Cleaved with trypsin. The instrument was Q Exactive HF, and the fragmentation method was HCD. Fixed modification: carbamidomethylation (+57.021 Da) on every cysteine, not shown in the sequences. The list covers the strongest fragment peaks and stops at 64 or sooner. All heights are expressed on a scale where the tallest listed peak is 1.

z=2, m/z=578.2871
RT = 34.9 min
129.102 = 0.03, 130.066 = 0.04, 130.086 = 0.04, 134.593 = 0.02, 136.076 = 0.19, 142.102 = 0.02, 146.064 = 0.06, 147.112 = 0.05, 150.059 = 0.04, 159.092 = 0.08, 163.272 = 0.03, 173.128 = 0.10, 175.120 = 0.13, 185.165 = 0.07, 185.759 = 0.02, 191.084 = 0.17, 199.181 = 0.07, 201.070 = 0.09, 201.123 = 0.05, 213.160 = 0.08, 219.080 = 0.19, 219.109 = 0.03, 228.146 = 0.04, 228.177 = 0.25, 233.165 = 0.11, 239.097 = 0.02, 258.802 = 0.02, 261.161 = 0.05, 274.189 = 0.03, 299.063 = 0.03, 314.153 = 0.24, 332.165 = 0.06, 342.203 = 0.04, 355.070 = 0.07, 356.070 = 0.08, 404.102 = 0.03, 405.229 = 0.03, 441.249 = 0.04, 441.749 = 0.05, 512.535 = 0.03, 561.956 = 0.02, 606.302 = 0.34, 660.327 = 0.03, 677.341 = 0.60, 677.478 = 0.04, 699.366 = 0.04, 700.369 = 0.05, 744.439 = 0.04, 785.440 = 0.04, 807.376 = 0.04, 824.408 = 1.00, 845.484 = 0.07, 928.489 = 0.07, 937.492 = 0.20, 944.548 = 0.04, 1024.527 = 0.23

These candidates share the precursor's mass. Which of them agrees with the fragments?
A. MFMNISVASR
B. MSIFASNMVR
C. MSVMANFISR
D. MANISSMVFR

Final answer: B, MSIFASNMVR. Match counts for b and y ions: 2 for A, 10 for B, 4 for C and 2 for D.

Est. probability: 99%
Fragment annotation:
y7 824.408
y6 677.341
y5 606.302
b3-H2O 314.153
y9 1024.527
y8 937.492
b2 219.080
a2 191.084
y1 175.120
int IF-CO 233.165
int SI-CO 173.128
b2-H2O 201.070
b3 332.165
int IF 261.161
int SI 201.123
y7-NH3 807.376
y3 405.229
y2 274.189